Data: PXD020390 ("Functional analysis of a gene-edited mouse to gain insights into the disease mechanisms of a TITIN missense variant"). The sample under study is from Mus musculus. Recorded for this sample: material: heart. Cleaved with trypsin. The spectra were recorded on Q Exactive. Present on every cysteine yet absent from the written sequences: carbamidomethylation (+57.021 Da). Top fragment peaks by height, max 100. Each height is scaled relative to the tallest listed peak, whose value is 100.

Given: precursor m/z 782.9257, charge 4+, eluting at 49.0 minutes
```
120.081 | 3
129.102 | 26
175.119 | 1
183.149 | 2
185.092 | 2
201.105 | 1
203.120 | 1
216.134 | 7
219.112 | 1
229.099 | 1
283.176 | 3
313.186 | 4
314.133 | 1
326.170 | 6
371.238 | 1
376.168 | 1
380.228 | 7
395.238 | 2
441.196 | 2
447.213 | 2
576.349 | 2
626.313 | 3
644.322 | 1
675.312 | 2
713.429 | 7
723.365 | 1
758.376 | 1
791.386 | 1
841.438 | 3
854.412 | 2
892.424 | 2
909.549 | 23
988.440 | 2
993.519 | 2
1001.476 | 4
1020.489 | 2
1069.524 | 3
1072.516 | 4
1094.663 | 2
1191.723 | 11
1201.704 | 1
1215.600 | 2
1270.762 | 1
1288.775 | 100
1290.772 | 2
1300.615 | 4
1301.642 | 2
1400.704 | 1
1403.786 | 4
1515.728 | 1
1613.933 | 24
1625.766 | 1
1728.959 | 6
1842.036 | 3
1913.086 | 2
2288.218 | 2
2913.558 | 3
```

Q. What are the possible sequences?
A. SKPSKPSEPMFALDPIDPPGKPVPLNITR
Confidence in the match: 99%

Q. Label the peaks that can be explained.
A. 1288.775: y12, 1613.933: y15, 909.549: y8, 1191.723: y11, 713.429: y6, 216.134: b2, 380.228: PPGK internal, 1728.959: y16, 326.170: LDP internal, 1403.786: y13, 313.186: b3, 283.176: PGK internal, 626.313: PSKPSE internal, 1842.036: y17, 120.081: immonium F, 1069.524: b10, 841.438: b8, 2913.558: y27, 1913.086: y18, 675.312: PMFALD internal, 1094.663: y10, 441.196: DPID internal, 185.092: PS internal, 576.349: PPGKPV internal, 314.133: PSE internal, 229.099: PM internal, 201.105: PM-CO internal, 1270.762: y12-H2O, 376.168: PMF internal, 644.322: b12 2+, 219.112: FA internal, 758.376: b14 2+, 175.119: y1, 371.238: y3-H2O

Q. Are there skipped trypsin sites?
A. It has none.

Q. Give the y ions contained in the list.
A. y1, y6, y8, y10, y11, y12, y13, y15, y16, y17, y18 and y27.

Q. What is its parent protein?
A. Titin (Ttn, A2ASS6), residues 23131 to 23159.